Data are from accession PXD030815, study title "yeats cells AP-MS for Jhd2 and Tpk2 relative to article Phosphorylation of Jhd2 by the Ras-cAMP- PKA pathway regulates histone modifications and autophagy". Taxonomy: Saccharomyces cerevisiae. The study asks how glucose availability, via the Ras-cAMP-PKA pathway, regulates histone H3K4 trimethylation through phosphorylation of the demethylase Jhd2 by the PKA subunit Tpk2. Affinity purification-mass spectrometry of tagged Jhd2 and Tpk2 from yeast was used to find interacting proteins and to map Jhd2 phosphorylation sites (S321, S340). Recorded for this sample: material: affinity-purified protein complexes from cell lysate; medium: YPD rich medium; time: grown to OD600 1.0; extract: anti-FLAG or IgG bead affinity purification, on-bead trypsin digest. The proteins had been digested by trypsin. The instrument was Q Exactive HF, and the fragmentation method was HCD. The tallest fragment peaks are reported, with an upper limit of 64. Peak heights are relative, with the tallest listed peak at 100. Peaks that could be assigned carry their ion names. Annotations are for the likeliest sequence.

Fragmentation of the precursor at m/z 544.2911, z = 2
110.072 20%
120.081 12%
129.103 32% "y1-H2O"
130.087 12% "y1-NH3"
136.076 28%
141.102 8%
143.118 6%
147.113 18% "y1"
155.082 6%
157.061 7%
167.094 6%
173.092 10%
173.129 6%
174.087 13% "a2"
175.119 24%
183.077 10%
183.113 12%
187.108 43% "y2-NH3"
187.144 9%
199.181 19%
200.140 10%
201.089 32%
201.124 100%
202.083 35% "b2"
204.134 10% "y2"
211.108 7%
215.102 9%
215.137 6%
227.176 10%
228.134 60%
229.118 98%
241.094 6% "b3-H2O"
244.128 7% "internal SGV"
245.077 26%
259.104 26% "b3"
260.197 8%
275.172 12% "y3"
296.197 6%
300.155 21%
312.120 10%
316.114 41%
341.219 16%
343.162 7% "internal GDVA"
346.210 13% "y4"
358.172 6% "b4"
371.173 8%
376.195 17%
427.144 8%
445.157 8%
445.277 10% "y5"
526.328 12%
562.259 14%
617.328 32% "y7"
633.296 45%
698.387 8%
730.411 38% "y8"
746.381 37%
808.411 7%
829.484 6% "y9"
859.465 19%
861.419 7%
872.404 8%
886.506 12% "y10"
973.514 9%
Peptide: NSGVLGDVAAGK
Confidence: 0.99
PTMs: none; Formula: C45H78N14O17; Theoretical neutral mass: 1086.5669 Da; Share of listed intensity explained: 28%; Cleavages seen: 9 of 11; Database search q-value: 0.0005; Peptide ends: one end was not made by the enzyme; Order not shown by the fragments: N1-S2, G6-D7